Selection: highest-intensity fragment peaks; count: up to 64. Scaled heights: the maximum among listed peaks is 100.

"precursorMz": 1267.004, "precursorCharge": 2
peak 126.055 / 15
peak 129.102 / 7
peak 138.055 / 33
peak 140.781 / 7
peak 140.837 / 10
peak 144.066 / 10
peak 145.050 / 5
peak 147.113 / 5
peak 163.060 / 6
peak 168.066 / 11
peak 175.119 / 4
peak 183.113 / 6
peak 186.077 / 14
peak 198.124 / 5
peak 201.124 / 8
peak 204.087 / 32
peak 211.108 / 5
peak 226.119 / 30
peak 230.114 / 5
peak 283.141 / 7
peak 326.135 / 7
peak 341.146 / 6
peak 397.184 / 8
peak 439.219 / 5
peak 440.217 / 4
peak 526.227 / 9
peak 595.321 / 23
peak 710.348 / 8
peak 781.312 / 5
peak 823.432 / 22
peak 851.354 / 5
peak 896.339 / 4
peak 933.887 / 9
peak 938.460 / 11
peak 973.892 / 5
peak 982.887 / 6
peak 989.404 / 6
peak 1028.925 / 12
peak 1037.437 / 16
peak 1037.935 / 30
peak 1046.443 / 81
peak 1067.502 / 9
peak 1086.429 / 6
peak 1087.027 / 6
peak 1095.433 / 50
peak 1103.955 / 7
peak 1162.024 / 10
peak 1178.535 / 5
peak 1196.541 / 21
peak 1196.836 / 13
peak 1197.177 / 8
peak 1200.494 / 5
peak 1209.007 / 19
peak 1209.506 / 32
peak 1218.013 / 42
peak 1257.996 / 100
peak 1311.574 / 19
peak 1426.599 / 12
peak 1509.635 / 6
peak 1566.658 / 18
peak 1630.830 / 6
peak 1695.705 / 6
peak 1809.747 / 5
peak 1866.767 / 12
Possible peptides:
1. EVDPQGNEGT(+79.97)DDEEDLDRYEK (confidence 98%)
PTMs: phosphorylation on T10; Calculated monoisotopic mass: 2531.9813 Da; Bond coverage: 11 of 20; Precursor neutral mass: 2531.993 Da
Fragment annotation:
y1	147.113
y3	439.219
y4	595.321
y5	710.348
y6	823.432
y7	938.460
y8	1067.502
y9	1196.541
y10	1311.574
y11	1426.599
y18++	1095.433
y1-H2O	129.102
y9-H2O	1178.535
y12-H3PO4	1509.635
y13-H3PO4	1566.658
y14-H3PO4	1695.705
y15-H3PO4	1809.747
y16-H3PO4	1866.767
y16-H3PO4++	933.887
y18-H3PO4++	1046.443
y18-H2O++	1086.429
y19-H3PO4++	1103.955
b2-H2O	211.108
b3-H2O	326.135
b8-H2O	851.354
a2	201.124
precursor-H3PO4++	1218.013
precursor-H2O++	1257.996
internal PQ-CO	198.124
internal PQ	226.119
internal PQG	283.141
internal DPQ	341.146
internal PQGN	397.184
internal VDPQ	440.217
internal PQGNE	526.227

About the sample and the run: This sample is of Bombyx mori origin. Recorded for this sample: extract: HILIC glycopeptide enrichment, trypsin in-solution digest. Proteins were subjected to digestion with trypsin. Fragment spectra were generated by HCD and measured on Q Exactive HF.